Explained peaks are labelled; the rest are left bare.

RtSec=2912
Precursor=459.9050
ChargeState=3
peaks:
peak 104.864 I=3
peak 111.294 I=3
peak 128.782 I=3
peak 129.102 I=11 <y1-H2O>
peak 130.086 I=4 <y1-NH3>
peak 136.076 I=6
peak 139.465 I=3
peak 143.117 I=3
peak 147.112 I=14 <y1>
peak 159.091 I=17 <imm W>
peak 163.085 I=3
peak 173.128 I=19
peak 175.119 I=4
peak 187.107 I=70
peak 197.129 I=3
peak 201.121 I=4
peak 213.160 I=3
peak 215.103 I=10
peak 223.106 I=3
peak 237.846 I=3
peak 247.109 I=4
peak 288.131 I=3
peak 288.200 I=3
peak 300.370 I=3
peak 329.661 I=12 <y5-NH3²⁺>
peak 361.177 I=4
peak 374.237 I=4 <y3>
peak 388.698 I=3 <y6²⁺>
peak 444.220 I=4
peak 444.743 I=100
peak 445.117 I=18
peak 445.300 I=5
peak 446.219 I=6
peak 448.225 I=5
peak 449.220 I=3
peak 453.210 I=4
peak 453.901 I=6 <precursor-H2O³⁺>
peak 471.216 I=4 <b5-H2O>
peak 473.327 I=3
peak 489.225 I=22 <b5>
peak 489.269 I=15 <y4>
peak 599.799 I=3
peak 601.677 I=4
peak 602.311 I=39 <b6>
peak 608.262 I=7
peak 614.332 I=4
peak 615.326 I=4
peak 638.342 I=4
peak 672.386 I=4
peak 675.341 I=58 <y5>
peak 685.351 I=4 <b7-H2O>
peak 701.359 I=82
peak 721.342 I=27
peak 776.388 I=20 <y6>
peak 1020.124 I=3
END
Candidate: KSASDLTWDNLK
Confidence: 99%
Modifications: none | Elemental formula: C60H96N16O21 | Explained intensity: 34% | Bond coverage: 6 of 11 | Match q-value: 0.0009 | From protein: Serotransferrin (TF, P02787) | Location: 453-464 | Protein's organism: Homo sapiens | Neutral mass: 1376.693 Da | Order not shown by the fragments: K1-D5, N10-L11

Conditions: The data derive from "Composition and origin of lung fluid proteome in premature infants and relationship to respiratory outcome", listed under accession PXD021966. The sample was taken from Homo sapiens. Sample conditions: material: tracheal aspirate; clinical group: intubated premature infant with lung injury. Peptides were produced with trypsin as the protease. The mass spectrometer used was Q Exactive, with HCD as the fragmentation method.